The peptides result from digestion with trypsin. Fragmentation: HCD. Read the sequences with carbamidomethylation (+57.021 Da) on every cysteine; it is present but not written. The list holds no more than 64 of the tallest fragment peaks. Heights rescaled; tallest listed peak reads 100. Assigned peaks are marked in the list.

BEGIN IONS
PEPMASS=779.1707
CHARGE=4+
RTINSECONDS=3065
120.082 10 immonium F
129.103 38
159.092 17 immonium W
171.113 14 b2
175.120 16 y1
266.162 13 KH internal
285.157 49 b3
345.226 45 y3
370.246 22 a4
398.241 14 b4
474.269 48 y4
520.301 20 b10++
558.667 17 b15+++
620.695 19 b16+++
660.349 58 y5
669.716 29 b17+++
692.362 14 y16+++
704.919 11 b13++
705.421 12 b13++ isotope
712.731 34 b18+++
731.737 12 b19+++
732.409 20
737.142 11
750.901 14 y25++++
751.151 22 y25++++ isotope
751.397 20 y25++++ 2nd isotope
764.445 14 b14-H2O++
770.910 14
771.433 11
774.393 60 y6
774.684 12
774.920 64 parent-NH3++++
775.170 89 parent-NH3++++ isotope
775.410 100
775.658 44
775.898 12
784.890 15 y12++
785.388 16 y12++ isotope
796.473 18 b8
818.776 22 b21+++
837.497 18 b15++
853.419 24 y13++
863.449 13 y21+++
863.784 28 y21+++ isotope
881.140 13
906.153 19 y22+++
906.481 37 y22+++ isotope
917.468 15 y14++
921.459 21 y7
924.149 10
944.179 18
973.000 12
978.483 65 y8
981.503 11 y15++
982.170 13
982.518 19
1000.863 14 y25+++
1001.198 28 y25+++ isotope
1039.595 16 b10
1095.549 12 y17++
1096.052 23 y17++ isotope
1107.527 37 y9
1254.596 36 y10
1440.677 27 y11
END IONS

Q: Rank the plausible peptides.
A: LGNLKNGVKDIQKHKWFEGFNWEGLR
Conf.: 99%